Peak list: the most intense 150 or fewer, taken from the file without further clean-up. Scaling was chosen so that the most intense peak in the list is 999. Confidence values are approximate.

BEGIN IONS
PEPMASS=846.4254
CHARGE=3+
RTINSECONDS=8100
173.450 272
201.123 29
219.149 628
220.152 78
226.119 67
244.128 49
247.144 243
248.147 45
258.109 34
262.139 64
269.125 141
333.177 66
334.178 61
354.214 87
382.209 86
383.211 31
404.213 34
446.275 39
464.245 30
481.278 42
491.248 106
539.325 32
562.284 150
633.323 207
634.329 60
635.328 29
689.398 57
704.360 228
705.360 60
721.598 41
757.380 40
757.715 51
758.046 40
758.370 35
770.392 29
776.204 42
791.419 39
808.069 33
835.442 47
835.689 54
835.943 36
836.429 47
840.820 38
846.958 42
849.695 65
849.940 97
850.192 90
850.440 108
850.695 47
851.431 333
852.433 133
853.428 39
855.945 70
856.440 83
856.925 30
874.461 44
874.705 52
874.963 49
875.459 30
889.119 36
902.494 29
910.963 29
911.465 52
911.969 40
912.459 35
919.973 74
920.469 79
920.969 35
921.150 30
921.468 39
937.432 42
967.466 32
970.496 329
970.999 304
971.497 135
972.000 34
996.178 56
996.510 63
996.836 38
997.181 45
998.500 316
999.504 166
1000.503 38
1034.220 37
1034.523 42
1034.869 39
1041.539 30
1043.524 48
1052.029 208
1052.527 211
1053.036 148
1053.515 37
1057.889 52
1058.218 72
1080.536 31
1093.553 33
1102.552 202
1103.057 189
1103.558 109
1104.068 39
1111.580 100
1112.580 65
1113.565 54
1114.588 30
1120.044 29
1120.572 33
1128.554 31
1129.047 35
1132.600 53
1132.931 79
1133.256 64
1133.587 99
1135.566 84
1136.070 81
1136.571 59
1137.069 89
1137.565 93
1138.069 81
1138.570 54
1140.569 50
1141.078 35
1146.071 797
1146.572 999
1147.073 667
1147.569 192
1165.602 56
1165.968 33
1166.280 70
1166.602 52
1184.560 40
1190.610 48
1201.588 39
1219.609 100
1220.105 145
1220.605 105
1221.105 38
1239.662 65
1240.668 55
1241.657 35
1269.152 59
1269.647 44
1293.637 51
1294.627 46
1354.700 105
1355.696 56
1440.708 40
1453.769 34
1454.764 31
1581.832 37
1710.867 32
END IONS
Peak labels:
m/z 262.139: y2
m/z 333.177: y3
m/z 404.213: y4
m/z 491.248: y5
m/z 562.284: y6
m/z 633.323: y7
m/z 704.360: y8
m/z 851.431: y9
m/z 998.500: y10
m/z 1111.580: y11
m/z 1239.662: y12
m/z 1354.700: y13
m/z 1453.769: y14
m/z 1581.832: y15
m/z 791.419: y15++
m/z 1710.867: y16
m/z 855.945: y16++
m/z 919.973: y17++
m/z 970.496: y18++
m/z 1052.029: y19++
m/z 1102.552: y20++
m/z 1146.071: y21++
m/z 1219.609: y22++
m/z 247.144: b2
m/z 770.392: b13++
m/z 244.128: y2-H2O
m/z 910.963: y17-H2O++
m/z 911.465: y17-NH3++
m/z 1043.524: y19-NH3++
m/z 1137.069: y21-H2O++
m/z 219.149: a2
m/z 258.109: int QE
m/z 220.152: a2 13C
m/z 248.147: b2 13C
m/z 634.329: y7 13C
m/z 635.328: y7 13C2
m/z 705.360: y8 13C
m/z 852.433: y9 13C
m/z 856.440: y16++ 13C
m/z 911.969: y17-NH3++ 13C
m/z 920.469: y17++ 13C
m/z 920.969: y17++ 13C2
m/z 921.468: y17++ 13C3
m/z 970.999: y18++ 13C
m/z 971.497: y18++ 13C2
m/z 972.000: y18++ 13C3
m/z 999.504: y10 13C
m/z 1000.503: y10 13C2
m/z 1052.527: y19++ 13C
m/z 1053.036: y19++ 13C2
m/z 1103.057: y20++ 13C
m/z 1103.558: y20++ 13C2
m/z 1104.068: y20++ 13C3
m/z 1112.580: y11 13C
m/z 1137.565: y21-H2O++ 13C
m/z 1138.069: y21-H2O++ 13C2
m/z 1138.570: y21-H2O++ 13C3
m/z 1146.572: y21++ 13C
m/z 1147.073: y21++ 13C2
m/z 1147.569: y21++ 13C3
m/z 1220.105: y22++ 13C
m/z 1220.605: y22++ 13C2
m/z 1221.105: y22++ 13C3
m/z 1240.668: y12 13C
m/z 1355.696: y13 13C
m/z 1454.764: y14 13C
Suggested sequence: VFSTYTQEQVDKIFFAAASAADK [high]
Modifications: none | Chemical formula: C116H173N27O37 | Theoretical neutral mass: 2536.2486 Da | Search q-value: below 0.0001 | Neutral mass: 2536.254 Da | Residues whose order the peaks leave open: D22-K23

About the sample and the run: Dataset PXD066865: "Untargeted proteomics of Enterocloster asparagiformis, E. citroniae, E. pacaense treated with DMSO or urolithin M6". The sample: material: cell lysate; treatment: vehicle (DMSO); time: 4 h. Digestion was done with trypsin. The instrument in this experiment was Orbitrap Fusion.